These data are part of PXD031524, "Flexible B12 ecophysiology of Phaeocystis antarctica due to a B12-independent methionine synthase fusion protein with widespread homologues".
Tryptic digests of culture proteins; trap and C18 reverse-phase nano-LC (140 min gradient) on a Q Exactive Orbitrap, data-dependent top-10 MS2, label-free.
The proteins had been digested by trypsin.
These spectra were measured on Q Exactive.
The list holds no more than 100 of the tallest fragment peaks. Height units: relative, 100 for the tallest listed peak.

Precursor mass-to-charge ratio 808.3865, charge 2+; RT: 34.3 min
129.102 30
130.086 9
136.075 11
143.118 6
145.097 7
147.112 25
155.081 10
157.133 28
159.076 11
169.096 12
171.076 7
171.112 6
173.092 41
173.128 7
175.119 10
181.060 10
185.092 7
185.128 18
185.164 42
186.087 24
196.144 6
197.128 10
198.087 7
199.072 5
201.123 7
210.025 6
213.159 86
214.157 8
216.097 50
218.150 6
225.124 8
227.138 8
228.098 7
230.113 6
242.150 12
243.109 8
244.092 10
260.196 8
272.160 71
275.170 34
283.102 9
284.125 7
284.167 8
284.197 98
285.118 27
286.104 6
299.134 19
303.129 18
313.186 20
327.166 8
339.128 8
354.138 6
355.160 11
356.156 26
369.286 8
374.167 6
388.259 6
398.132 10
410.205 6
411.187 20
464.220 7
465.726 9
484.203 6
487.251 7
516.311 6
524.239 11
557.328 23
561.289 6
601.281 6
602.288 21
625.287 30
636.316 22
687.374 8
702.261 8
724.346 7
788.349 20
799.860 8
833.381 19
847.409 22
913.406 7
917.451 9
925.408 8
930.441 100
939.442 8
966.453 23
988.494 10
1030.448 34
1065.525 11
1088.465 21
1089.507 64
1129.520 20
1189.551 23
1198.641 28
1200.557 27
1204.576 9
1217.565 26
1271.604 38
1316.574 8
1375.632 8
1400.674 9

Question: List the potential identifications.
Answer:
1. SQSALVNQYTTM[Oxidation]EK: very high

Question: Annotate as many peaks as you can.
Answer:
129.102 → y1-H2O
130.086 → y1-NH3
136.075 → immonium Y
147.112 → y1
198.087 → b2-H2O
199.072 → b2-NH3
216.097 → b2
285.118 → b3-H2O
286.104 → b3-NH3
303.129 → b3
356.156 → b4-H2O
374.167 → b4
487.251 → b5
524.239 → y4
561.289 → y5-CH4SO
625.287 → y5
724.346 → y6-CH4SO
788.349 → y6
799.860 → precursor-NH3++
966.453 → y8-CH4SO
1030.448 → y8
1065.525 → y9-CH4SO
1129.520 → y9
1400.674 → y12
Further peaks fit a co-eluting peptide: TAVAPGEAGSDTPAELK, charge 2, m/z 807.40; its peaks: b2 173.092, y2 260.196, b3 272.160, y5 557.328, y9 917.451, y10 988.494, y13 1271.604